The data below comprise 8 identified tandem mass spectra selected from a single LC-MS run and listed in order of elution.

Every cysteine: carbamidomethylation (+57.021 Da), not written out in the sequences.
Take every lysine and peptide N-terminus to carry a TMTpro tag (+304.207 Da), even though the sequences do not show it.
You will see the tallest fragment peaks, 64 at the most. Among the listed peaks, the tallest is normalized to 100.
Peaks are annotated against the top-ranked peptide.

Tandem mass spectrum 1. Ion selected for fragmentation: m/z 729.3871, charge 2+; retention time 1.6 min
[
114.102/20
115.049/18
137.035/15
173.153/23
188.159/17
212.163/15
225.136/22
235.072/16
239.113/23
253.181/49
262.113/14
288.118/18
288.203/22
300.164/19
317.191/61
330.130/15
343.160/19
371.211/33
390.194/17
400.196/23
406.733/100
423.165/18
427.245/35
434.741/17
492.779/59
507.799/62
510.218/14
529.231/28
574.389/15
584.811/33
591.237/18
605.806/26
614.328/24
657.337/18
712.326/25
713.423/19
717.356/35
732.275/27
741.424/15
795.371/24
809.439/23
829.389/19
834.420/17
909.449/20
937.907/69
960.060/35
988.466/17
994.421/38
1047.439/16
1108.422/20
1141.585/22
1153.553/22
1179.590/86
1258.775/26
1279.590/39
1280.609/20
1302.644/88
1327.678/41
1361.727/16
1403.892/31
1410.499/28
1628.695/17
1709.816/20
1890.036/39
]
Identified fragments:
317.19 y3
717.36 y7
741.42 b4
406.73 b5++
1141.59 b8
300.16 y3-NH3
713.42 a4
Sequence: AHVEAAEEAAR, probability 0.85
Precursor mass error: +0.1 ppm
Matched intensity: 15%

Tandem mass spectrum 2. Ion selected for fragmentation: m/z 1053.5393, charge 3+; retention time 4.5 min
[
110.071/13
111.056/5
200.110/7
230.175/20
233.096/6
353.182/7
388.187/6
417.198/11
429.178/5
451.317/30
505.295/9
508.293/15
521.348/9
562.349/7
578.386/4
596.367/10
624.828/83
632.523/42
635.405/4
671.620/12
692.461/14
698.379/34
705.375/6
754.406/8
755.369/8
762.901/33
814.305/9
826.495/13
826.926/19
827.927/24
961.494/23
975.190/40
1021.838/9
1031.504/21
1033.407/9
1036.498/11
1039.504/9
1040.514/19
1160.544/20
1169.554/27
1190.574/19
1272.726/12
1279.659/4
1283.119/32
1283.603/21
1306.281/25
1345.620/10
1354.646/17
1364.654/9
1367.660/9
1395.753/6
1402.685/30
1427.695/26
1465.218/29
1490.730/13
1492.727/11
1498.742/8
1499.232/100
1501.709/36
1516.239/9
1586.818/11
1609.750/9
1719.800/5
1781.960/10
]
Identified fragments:
451.32 y1
692.46 y4
1279.66 y9
505.30 b2
705.38 b4
1395.75 b7
698.38 b7++
762.90 b8++
1040.51 b13++
1169.55 b15++
1283.60 b17++
1354.65 b19++
1283.12 y17-H2O++
1031.50 b13-H2O++
1160.54 b15-H2O++
1345.62 b19-H2O++
Sequence: EAAEEKEEEPEAEEEEVAAK, probability 0.99
Precursor mass error: -0.4 ppm
Matched intensity: 27%

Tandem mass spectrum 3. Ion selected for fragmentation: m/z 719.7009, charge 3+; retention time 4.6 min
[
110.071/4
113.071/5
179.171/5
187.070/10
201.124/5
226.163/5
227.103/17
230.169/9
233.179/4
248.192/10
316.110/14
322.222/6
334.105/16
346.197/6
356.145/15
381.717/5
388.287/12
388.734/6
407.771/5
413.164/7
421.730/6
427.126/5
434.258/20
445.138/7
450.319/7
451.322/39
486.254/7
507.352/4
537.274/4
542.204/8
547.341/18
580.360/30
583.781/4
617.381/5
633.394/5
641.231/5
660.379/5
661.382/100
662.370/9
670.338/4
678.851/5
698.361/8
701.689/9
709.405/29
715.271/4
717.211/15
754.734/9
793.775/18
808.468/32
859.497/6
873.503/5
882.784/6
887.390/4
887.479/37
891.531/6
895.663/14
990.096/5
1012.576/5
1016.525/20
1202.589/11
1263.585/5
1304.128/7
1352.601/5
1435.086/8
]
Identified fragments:
451.32 y1
226.16 y1++
580.36 y2
709.41 y3
808.47 y4
434.26 b1
547.34 b2
661.38 b3
887.48 b5
1016.53 b6
1202.59 b8
346.20 y3-H2O++
633.39 a3
187.07 internal EG
227.10 internal PE
334.11 internal GEM[Oxidation]
356.15 internal PEE
413.16 internal PEEG
Sequence: ELNPEEGEM[Oxidation]VEEK, probability 0.99
Precursor mass error: +0.2 ppm
Matched intensity: 57%

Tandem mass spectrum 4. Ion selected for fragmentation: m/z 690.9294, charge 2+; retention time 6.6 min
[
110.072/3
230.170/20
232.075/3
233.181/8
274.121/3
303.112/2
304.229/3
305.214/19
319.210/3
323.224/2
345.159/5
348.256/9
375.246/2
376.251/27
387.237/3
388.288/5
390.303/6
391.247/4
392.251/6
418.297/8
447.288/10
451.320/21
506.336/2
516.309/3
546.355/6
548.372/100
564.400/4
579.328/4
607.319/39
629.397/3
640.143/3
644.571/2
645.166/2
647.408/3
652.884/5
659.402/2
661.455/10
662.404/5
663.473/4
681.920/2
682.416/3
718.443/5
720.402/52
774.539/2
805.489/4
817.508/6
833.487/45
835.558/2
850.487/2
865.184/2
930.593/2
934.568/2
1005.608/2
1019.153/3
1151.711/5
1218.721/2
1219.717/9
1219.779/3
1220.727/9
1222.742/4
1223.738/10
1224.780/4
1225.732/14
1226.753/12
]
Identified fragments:
451.32 y1
548.37 y2
661.46 y3
774.54 y4
934.57 y5
1005.61 y6
376.25 b1
447.29 b2
607.32 b3
720.40 b4
833.49 b5
348.26 a1
579.33 a3
805.49 a5
681.92 p-H2O++
682.42 p-NH3++
232.08 internal AC
274.12 internal CL
345.16 internal ACL
305.21 tag ion
Sequence: AACLLPK, probability 0.99
Precursor mass error: -1.0 ppm
Matched intensity: 63%

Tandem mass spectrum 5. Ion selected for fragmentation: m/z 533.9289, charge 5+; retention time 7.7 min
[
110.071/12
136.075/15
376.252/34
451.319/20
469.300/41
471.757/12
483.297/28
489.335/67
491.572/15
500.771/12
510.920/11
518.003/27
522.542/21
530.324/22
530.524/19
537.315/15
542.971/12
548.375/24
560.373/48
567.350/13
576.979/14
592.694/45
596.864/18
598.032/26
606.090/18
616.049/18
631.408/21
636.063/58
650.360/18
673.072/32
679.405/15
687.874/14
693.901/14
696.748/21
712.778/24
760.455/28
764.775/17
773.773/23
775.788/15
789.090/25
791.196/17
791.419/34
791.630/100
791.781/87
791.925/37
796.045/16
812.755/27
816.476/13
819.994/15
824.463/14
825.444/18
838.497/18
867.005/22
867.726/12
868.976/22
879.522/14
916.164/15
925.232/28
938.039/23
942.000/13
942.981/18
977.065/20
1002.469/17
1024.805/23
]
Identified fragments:
451.32 y1
636.06 y11+++
376.25 b1
489.34 b2
560.37 b3
631.41 b4
760.46 b5
673.07 b13+++
530.32 p-H2O^5
530.52 p-NH3^5
Sequence: ALAAELNQLRAKEPTK, probability 0.90
Precursor mass error: -1.0 ppm
Matched intensity: 22%

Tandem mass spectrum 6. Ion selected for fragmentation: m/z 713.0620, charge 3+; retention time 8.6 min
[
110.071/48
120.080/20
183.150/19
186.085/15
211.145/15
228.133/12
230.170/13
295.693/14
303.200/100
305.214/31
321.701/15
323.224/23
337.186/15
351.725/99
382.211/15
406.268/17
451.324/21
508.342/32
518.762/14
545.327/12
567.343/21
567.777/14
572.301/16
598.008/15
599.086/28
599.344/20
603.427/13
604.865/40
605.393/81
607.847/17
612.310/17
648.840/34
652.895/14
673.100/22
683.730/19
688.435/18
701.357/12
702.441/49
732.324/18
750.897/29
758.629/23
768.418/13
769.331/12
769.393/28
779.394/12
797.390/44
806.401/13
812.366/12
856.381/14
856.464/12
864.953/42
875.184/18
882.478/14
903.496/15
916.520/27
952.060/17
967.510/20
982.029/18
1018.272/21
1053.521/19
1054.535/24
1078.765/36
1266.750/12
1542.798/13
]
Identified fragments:
451.32 y1
508.34 y2
605.39 y3
303.20 y3++
702.44 y4
351.73 y4++
612.31 b2
797.39 b4
967.51 b6
1054.54 b7
779.39 b4-H2O
769.39 a4
120.08 immonium F
305.21 tag ion
Sequence: FCGQLGSPLGNPPGK, probability 0.99
Precursor mass error: -0.2 ppm
Matched intensity: 38%

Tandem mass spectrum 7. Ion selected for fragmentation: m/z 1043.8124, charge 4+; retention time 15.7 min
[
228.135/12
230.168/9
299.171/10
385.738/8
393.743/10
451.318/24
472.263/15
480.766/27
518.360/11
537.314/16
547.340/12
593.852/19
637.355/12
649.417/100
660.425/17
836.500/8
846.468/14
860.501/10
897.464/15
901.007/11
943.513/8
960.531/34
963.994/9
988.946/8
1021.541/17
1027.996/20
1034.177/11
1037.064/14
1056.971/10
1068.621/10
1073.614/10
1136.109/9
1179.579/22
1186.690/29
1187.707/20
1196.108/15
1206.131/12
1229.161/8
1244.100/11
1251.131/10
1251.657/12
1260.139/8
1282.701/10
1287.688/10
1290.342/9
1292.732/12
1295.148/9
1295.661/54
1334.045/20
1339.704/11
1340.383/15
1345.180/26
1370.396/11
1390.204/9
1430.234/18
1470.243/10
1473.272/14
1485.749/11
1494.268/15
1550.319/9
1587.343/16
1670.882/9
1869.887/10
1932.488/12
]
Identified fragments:
451.32 y1
649.42 y3
393.74 y4++
1295.15 y19++
1550.32 y24++
547.34 b2
660.43 b3
960.53 b6
1073.61 b7
1186.69 b8
1251.13 y18-NH3++
943.51 b6-NH3
299.17 internal IGQ
Sequence: LEIGQDLIQVAVAQYADTVRPEFYFNTHPTK, probability 0.90
Precursor mass error: -0.8 ppm
Matched intensity: 29%

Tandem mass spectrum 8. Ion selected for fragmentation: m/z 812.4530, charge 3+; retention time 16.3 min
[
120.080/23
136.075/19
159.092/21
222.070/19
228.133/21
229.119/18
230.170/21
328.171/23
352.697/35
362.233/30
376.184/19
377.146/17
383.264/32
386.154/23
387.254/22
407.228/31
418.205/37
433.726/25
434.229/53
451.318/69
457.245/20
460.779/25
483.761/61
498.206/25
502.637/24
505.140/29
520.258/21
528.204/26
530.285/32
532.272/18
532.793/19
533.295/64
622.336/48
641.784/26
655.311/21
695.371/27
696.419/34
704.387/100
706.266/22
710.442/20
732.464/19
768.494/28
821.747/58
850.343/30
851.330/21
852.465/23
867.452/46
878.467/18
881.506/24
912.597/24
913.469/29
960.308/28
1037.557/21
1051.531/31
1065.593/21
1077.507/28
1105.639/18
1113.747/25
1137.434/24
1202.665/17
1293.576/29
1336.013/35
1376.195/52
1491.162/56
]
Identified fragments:
451.32 y1
696.42 y4
1037.56 y15++
362.23 b1
704.39 b4
867.45 b5
1065.59 b7
120.08 immonium F
136.08 immonium Y
159.09 immonium W
Sequence: GNVEYVVLLDWFSSAK, probability 0.90
Precursor mass error: -0.9 ppm
Matched intensity: 20%

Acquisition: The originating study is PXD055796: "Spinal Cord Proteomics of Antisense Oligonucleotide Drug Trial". The sample material stems from Homo sapiens. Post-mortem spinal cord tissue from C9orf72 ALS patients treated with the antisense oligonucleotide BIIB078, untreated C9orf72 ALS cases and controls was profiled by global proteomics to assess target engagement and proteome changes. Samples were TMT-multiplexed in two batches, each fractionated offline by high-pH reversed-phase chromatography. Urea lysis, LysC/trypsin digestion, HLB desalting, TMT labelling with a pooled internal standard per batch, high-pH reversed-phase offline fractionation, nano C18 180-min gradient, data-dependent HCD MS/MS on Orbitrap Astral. Cleavage enzyme: trypsin. The measurements used Orbitrap Astral as the mass spectrometer and HCD for fragmentation.